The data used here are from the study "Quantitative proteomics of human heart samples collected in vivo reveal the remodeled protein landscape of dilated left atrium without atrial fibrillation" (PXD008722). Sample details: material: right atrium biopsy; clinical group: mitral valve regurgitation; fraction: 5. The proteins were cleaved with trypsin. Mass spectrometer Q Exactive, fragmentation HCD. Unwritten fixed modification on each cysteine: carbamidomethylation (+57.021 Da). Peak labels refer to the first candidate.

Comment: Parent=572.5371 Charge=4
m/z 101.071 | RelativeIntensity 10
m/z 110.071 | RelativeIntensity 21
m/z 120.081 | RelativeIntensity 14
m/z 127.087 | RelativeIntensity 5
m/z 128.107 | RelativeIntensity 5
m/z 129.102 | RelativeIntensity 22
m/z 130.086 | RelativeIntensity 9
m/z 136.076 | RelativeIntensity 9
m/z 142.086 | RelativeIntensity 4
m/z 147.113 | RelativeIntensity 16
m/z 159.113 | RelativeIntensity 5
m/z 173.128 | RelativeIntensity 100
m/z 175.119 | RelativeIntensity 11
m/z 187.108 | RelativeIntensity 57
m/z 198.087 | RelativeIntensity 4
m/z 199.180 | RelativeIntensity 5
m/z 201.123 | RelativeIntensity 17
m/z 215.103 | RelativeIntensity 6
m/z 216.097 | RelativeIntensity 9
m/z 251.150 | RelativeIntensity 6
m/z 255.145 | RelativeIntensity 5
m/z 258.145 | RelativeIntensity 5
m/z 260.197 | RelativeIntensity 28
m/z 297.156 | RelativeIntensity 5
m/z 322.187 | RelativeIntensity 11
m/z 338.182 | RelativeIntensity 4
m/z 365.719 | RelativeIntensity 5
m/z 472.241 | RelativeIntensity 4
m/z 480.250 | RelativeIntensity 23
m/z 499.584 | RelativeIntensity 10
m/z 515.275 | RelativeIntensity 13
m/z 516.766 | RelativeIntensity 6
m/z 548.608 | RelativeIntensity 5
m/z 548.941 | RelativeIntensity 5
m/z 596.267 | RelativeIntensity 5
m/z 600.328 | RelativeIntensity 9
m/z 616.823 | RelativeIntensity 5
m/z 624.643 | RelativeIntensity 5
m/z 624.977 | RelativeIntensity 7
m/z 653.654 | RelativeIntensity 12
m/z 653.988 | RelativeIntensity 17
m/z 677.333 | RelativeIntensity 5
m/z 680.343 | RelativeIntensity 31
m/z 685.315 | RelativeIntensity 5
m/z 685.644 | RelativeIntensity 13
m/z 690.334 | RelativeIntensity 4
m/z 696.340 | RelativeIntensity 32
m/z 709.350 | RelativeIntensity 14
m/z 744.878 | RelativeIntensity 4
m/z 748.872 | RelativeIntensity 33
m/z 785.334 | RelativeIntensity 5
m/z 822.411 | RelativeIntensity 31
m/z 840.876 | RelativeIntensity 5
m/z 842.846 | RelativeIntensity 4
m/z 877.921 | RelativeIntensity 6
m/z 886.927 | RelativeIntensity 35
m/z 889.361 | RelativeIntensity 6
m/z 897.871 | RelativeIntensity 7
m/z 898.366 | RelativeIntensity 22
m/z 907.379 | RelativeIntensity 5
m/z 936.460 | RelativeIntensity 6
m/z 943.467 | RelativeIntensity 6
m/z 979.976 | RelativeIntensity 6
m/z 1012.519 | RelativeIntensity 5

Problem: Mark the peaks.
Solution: 173.128 -> a2, 187.108 -> internal SV, 886.927 -> y15²⁺, 748.872 -> y13²⁺, 696.340 -> y19³⁺, 822.411 -> y14²⁺, 680.343 -> y12²⁺, 110.071 -> imm(H), 201.123 -> b2, 653.988 -> y17³⁺ M+1, 120.081 -> imm(F), 653.654 -> y17³⁺, 175.119 -> y1, 101.071 -> imm(Q), 499.584 -> y13³⁺, 600.328 -> y11²⁺, 216.097 -> internal GAS, 624.977 -> y16³⁺ M+1, 979.976 -> y17²⁺, 877.921 -> y15-H2O²⁺, 936.460 -> y16²⁺, 548.941 -> y14³⁺ M+1, 624.643 -> y16³⁺, 258.145 -> b3, 677.333 -> y18³⁺, 365.719 -> y6²⁺, 159.113 -> internal SV-CO, 1012.519 -> y9-NH3, 548.608 -> y14³⁺, 198.087 -> internal GAS-H2O

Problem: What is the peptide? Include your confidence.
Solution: SIGASVEFHCAVPSDRGTQLR [confident, 99%]